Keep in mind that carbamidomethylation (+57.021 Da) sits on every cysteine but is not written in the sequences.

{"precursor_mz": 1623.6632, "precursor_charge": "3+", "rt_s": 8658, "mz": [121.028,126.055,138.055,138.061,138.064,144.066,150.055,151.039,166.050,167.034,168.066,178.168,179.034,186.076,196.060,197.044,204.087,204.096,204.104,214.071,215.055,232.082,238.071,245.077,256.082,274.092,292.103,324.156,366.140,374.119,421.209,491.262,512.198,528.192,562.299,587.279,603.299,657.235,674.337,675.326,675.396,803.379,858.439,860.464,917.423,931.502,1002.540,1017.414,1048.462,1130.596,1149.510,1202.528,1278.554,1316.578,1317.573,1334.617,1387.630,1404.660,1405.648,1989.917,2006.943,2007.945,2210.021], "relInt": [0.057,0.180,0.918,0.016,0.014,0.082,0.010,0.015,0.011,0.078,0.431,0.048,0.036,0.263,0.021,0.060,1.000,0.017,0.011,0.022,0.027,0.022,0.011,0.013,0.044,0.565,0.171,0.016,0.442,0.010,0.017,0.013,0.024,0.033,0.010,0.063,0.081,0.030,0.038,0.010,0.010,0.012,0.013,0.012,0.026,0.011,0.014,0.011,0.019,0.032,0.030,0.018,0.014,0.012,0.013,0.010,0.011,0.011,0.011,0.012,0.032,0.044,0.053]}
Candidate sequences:
1) AVISMLNETMNEAPEETK plus an N-glycan near 2862 Da; its composition is open, strong, 90%
Annotation: y5+ = 603.299, y6+ = 674.337, y7+ = 803.379, y8+ = 917.423, y9+ = 1048.462, y10+ = 1149.510, y11+ = 1278.554, b8+ = 858.439, b13+ = 1404.660, b12-NH3+ = 1316.578, b13-NH3+ = 1387.630, HexNAc fragment = 138.055, HexNAc fragment = 144.066, HexNAc-2H2O = 168.066, HexNAc-H2O = 186.076, HexNAc = 204.087, NeuAc-H2O = 274.092, NeuAc = 292.103, HexHexNAc = 366.140, HexHexNAcFuc = 512.198, Hex2HexNAc = 528.192, HexHexNAcNeuAc = 657.235, Y0+ = 2006.943, Y1+ = 2210.021, b12-NH3+ M+1 = 1317.573, Y0+ M+1 = 2007.945

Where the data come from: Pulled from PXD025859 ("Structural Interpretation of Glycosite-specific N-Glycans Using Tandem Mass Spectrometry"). The protease used was trypsin. Spectra from Orbitrap Fusion Lumos, fragmentation method HCD.